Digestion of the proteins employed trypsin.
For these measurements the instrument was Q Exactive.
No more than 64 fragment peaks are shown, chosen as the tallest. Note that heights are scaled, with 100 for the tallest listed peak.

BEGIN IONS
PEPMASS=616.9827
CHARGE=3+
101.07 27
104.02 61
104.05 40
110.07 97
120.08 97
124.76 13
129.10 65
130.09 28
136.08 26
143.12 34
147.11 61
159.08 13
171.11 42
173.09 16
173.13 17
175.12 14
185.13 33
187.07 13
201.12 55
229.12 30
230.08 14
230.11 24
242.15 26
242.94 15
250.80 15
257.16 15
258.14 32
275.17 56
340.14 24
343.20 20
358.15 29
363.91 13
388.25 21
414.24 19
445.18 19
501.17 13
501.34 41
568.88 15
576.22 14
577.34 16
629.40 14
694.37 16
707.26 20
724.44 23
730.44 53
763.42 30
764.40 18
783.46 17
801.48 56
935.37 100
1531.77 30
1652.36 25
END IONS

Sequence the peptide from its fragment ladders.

A precursor at m/z 616.9827 with charge 3+ means a neutral mass of 1847.926 Da.

Take water plus a proton (19.018) as the start and read the y series from the C-terminus:
y1 147.11: +128.09 = K
y2 275.17: +128.06 = Q
y3 388.25: +113.08 = L/I
y4 501.34: +113.09 = L/I
y5 629.40: +128.06 = Q
y6 730.44: +101.04 = T
y7 801.48: +71.04 = A
From the last y ion to the intact peptide (MH+): 1047.45 = a gap of unknown composition

The b series is read from the N-terminus and starts from a proton (1.007):
b(n) 358.15: +357.14 = a gap of unknown composition
b(n) 445.18: +87.03 = S
b(n) 576.22: +131.04 = M
b(n) 707.26: +131.04 = M
b(n) 935.37: +228.11 = a gap, perhaps D + L/I, or E + V, or M + P

Joining the ladders at b 935.37 and y 801.48: 113.09 = L/I

From these steps alone: <gap 357.14>SMM<gap 228.11>LATQLLQK. Each L may be isoleucine.

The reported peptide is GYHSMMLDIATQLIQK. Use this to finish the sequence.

Gap 357.14 -> GYH (357.144)
Gap 228.11 -> LD (228.111)
Its calculated mass is 1847.927 Da, and the precursor gives 1847.926.

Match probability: 99%
Fragment annotation: y1 +K 147.11 | y2 +Q 275.17 | y3 +I 388.25 | y4 +L 501.34 | y5 +Q 629.40 | y6 +T 730.44 | y7 +A 801.48 | b3 +GYH 358.15 | b4 +S 445.18 | b5 +M 576.22 | b6 +M 707.26 | b8 +LD 935.37 | y1-H2O 129.10 | y1-NH3 130.09 | y2-H2O 257.16 | y2-NH3 258.14 | y7-H2O 783.46 | y12-NH3++ 694.37 | b3-H2O 340.14 | internal-AT 173.09 | internal-IA 185.13 | internal-LD-CO 201.12 | internal-LD 229.12 | internal-TQ 230.11 | internal-QL 242.15 | internal-TQL 343.20 | internal-IATQ 414.24 | immonium Q 101.07 | immonium M 104.05 | immonium H 110.07 | immonium Y 136.08